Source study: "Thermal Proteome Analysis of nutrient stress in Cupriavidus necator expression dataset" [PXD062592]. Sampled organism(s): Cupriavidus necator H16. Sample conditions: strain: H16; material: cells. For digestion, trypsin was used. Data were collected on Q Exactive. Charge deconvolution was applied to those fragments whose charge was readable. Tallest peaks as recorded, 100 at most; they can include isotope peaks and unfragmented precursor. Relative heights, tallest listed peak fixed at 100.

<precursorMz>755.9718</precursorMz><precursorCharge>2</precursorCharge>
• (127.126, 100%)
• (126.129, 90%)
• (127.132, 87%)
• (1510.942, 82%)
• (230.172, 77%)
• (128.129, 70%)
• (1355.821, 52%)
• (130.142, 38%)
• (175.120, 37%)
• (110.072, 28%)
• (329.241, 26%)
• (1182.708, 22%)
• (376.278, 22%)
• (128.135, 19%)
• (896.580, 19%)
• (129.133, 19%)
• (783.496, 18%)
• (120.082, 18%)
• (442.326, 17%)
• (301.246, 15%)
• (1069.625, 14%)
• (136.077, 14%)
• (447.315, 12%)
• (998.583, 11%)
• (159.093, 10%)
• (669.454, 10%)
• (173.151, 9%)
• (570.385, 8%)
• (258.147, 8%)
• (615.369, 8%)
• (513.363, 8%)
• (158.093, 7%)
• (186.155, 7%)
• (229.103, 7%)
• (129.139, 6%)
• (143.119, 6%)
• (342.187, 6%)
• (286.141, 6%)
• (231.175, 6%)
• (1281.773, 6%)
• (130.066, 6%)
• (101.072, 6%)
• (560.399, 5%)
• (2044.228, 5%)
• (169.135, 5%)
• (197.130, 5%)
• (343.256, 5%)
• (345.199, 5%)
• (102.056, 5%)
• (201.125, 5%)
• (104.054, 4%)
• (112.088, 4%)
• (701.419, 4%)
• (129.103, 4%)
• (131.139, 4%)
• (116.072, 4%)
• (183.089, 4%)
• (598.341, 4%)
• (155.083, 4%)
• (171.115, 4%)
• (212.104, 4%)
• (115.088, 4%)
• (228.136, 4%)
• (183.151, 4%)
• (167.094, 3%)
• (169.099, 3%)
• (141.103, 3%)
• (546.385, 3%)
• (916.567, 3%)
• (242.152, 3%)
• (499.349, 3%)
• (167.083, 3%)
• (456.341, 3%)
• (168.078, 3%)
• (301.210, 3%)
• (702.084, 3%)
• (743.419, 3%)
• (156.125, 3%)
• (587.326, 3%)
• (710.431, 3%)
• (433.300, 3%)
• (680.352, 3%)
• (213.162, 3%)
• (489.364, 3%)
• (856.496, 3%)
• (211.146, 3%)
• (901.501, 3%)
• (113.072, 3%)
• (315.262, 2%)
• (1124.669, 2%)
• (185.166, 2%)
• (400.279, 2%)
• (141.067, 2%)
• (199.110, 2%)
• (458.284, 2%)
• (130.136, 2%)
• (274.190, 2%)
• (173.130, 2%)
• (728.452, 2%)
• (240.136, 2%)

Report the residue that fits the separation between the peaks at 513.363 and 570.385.
The gap is 57.022, which matches glycine (G), residue mass 57.021.

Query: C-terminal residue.
Arginine (R).

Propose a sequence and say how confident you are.
  [+229.1629]-VLAGVNLPMLVR, secure, 99%

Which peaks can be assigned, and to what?
104.054 Imm-M, 112.088 Imm-R-NH3, 126.129 tag reporter, 127.126 tag reporter, 127.132 tag reporter, 128.129 tag reporter, 128.135 tag reporter, 129.133 tag reporter, 129.139 tag reporter, 130.136 tag reporter, 130.142 tag reporter, 131.139 tag reporter, 158.093 y1-NH3, 175.120 y1, 228.136 int. AGV, 230.172 tag ion, 231.175 tag ion isotope, 242.152 int. LAG, 274.190 y2, 301.246 a1, 329.241 b1, 342.187 int. LPM, 442.326 b2, 513.363 b3, 570.385 b4, 598.341 y5-NH3, 615.369 y5, 669.454 b5, 728.452 y6, 783.496 b6, 896.580 b7, 998.583 y9, 1069.625 y10, 1124.669 b9, 1182.708 y11, 1510.942 precursor